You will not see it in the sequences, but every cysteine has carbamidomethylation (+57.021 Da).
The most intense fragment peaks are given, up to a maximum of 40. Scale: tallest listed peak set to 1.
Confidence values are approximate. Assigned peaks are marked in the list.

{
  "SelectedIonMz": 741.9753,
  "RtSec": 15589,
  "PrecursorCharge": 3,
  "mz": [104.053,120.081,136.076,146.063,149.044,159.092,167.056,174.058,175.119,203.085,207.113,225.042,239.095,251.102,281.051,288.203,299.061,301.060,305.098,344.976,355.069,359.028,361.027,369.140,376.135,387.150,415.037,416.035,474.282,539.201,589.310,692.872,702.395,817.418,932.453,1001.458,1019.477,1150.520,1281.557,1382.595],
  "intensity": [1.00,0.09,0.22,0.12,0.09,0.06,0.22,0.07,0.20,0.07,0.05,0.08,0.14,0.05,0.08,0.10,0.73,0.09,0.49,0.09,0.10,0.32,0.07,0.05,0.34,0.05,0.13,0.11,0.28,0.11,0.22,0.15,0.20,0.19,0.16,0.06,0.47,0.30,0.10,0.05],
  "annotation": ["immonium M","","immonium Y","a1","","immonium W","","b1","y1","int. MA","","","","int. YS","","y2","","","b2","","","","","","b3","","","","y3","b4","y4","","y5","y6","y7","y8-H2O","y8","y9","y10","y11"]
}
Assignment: [Acetyl]-MMAYSDTTMMSDDIDWLR
Confidence in the match: 0.99
Mods: acetylation on the N-terminus
Intensity explained: 65%
Bonds covered: 15 of 17
Taxon: Homo sapiens
Measured neutral mass: 2222.904 Da

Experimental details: The sample derives from Homo sapiens. The sample: material: ejaculated spermatozoa. The enzyme used for digestion was trypsin. These are HCD spectra.